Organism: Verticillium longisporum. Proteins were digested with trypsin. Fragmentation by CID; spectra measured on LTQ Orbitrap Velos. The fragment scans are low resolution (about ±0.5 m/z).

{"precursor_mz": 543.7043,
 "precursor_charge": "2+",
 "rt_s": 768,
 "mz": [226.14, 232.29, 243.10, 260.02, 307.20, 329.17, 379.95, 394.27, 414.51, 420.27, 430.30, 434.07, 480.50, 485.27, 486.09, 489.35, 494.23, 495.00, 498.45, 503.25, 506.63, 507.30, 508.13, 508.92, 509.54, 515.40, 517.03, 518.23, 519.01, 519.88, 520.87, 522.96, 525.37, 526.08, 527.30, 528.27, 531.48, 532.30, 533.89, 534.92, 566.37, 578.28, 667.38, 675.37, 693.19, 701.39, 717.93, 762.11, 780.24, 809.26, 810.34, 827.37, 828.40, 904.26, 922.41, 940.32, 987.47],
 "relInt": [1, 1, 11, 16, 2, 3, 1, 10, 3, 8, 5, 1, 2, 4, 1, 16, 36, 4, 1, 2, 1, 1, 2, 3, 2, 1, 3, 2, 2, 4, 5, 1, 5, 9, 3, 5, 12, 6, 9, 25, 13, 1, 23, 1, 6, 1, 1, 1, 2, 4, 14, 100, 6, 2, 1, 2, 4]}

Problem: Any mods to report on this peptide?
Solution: Yes, modified as follows: carbamidomethylation on C2, carbamidomethylation on C3 and carbamidomethylation on C8.

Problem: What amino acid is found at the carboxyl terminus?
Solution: K, lysine.

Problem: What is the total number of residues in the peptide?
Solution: Length: 9 residues.

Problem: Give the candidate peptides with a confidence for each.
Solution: VC(cam)C(cam)TGDSC(cam)K - 99%

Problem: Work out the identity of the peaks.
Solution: y3 394.27; y5 566.37; y6 667.38; y7 827.37; y7(2+) 414.51; y8 987.47; y8(2+) 494.23; b2 260.02; b3 420.27; b6 693.19; y7-H2O 809.26; y7-NH3 810.34; b2-NH3 243.10; b4-H2O 503.25; precursor-H2O(2+) 534.92; y7 isotope 828.40

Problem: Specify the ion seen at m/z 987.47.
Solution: m/z 987.47 = y8; the last 8 residues (CCTGDSCK), charge 1+.

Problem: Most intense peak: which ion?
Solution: m/z 827.37 is assigned as y7, that is, the last 7 residues (CTGDSCK), charge 1+.

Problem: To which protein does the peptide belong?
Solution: WSC domain-containing protein (BN1723_012412, A0A0G4LHJ9), residues 292 to 300 (shared; other genes: 2).

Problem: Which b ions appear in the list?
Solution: b2, b3 and b6.